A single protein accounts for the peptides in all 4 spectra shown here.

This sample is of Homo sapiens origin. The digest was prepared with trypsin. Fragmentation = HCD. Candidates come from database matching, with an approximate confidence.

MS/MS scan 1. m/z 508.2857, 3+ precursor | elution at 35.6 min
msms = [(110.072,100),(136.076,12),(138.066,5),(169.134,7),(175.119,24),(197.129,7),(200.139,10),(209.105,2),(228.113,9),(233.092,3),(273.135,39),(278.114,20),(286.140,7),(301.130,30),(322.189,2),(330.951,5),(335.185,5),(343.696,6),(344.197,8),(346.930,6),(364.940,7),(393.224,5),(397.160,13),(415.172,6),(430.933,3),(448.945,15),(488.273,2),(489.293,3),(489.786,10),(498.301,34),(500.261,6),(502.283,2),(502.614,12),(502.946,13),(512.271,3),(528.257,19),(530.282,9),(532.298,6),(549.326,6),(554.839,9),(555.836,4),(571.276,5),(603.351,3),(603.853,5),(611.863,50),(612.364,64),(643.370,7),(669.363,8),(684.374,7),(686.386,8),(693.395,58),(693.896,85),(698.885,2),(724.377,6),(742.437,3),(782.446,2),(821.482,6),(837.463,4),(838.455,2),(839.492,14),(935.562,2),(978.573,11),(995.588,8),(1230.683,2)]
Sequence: HYNIPVIHAFRR
Certainty: very strong, 99%
Matched peaks: imm. H (110.07) | y(11) 2+ isotope (693.90) | y(10) 2+ isotope (612.36) | y(11) 2+ (693.40) | y(10) 2+ (611.86) | a(2) (273.14) | y(8) 2+ (498.30) | b(2) (301.13) | y(1) (175.12) | internal-YN (278.11) | b(4) (528.26) | prec-NH3 3+ isotope (502.95) | b(3)-H2O (397.16) | prec-NH3 3+ (502.61) | imm. Y (136.08) | y(8)-NH3 (978.57) | y(8)-NH3 2+ (489.79) | y(9) 2+ (554.84) | y(8) (995.59) | y(5)-NH3 (669.36) | y(5) (686.39) | internal-PV-CO (169.13) | internal-PV (197.13) | y(4)-NH3 (532.30) | b(6) (724.38) | y(5) 2+ (343.70) | b(3) (415.17) | y(4) (549.33) | a(4) (500.26) | y(5)-NH3 2+ (335.19) | b(7) (837.46) | internal-HAFR (512.27) | y(10)-NH3 2+ (603.35) | prec-H2O 3+ (502.28) | internal-HA (209.11) | y(6)-NH3 (782.45) | internal-IHA (322.19)

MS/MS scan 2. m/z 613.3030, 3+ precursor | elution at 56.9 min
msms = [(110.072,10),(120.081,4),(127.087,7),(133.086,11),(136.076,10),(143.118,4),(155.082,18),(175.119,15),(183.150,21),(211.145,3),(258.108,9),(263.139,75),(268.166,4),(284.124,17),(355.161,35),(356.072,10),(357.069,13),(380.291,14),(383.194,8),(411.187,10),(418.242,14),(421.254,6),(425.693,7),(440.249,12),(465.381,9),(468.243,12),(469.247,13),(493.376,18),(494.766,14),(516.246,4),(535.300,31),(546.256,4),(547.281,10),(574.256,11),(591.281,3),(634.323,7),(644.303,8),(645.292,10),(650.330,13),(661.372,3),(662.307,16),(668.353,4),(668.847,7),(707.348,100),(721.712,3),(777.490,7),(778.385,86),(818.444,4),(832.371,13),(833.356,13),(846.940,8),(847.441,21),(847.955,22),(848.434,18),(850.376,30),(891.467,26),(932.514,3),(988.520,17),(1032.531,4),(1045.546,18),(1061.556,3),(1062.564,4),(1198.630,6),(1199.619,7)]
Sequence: QEGLYAMGPLAGDNFVR
Certainty: very strong, 99%
Matched peaks: y(6) (707.35) | y(7) (778.39) | y(4) (535.30) | b(8) (850.38) | y(8) (891.47) | internal-PL-CO (183.15) | internal-GP (155.08) | y(10) (1045.55) | y(9) (988.52) | b(6) (662.31) | y(1) (175.12) | y(9) 2+ (494.77) | y(5) (650.33) | b(8)-NH3 (833.36) | b(8)-H2O (832.37) | b(5)-NH3 (574.26) | b(4)-NH3 (411.19) | b(6)-NH3 (645.29) | imm. Y (136.08) | b(2) (258.11) | b(6)-H2O (644.30) | a(6) (634.32) | internal-GP-CO (127.09) | y(3) (421.25) | internal-GPL (268.17) | imm. F (120.08) | internal-PL (211.15) | b(5) (591.28)

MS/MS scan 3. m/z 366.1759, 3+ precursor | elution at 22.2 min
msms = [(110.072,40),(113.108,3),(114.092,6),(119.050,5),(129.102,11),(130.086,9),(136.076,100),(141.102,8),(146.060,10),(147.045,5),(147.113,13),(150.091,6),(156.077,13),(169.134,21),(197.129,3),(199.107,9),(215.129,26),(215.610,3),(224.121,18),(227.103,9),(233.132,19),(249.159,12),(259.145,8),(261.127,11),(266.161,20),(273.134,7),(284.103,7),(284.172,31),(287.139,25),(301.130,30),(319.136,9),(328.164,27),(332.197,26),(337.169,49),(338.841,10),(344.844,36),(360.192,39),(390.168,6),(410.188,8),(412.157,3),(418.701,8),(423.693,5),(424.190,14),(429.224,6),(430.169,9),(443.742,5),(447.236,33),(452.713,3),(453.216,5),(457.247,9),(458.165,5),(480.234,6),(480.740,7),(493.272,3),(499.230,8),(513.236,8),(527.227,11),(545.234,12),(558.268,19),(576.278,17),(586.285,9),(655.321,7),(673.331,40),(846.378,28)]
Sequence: M(+15.99)LYPEYHK
Certainty: very strong, 99%
Matched peaks: imm. Y (136.08) | y(5) 2+ (337.17) | y(5) (673.33) | imm. H (110.07) | b(3)-CH4SO (360.19) | prec-CH4SO 3+ (344.84) | y(3) (447.24) | y(2) (284.17) | internal-YH (301.13) | y(5)-H2O 2+ (328.16) | y(2)-H2O (266.16) | y(4)-H2O (558.27) | a(2) (233.13) | y(3) 2+ (224.12) | y(4) (576.28) | b(3) (424.19) | y(1) (147.11) | y(1)-H2O (129.10) | b(2) (261.13) | internal-PEYH (527.23) | internal-PE-CO (199.11) | b(4)-CH4SO (457.25) | y(1)-NH3 (130.09) | internal-PE (227.10) | b(5)-CH4SO (586.29) | internal-EYH (430.17) | y(6)-NH3 2+ (410.19) | y(6) 2+ (418.70) | internal-YH-CO (273.13) | y(5)-H2O (655.32) | internal-YPE (390.17) | y(3)-H2O (429.22) | b(2)-CH4SO (197.13) | y(3)-NH3 2+ (215.61)

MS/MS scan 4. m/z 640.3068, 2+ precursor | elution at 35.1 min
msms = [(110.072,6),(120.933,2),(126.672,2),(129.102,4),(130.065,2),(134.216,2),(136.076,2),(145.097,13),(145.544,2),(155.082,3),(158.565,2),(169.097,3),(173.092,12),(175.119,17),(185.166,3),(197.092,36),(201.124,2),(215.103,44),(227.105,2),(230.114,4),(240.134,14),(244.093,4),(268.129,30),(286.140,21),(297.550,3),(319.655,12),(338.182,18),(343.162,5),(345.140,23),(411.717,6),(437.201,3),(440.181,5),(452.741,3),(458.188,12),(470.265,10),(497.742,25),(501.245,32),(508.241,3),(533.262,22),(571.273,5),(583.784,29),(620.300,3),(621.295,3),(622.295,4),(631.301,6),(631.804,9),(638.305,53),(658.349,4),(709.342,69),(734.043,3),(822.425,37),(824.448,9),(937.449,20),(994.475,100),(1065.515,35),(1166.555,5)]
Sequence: (+42.01)-ATAGDIAHYYR
Certainty: very strong, 99%
Matched peaks: y(8) (994.48) | y(5) (709.34) | y(4) (638.31) | b(2) (215.10) | y(6) (822.43) | b(2)-H2O (197.09) | y(9) (1065.52) | y(3) (501.25) | b(3)-H2O (268.13) | y(10) 2+ (583.78) | y(8) 2+ (497.74) | internal-TAGD (345.14) | y(9) 2+ (533.26) | b(3) (286.14) | y(7) (937.45) | y(2) (338.18) | y(1) (175.12) | internal-TA-CO (145.10) | b(5) (458.19) | internal-TA (173.09) | prec-H2O 2+ isotope (631.80) | y(6) 2+ (411.72) | imm. H (110.07) | prec-H2O 2+ (631.30) | y(10) (1166.56) | b(6) (571.27) | b(4) (343.16) | b(5)-H2O (440.18) | internal-AGD (244.09) | internal-TAG (230.11) | internal-TA-H2O (155.08) | imm. Y (136.08)

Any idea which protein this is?
Oxidative stress-induced growth inhibitor 1 (OSGIN1, Q9UJX0).

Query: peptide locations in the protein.
ATAGDIAHYYR (170-180), HYNIPVIHAFRR (306-317), MLYPEYHK (332-339), QEGLYAMGPLAGDNFVR (439-455).

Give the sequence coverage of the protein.
Sequence coverage is 10% (48 of 477 residues).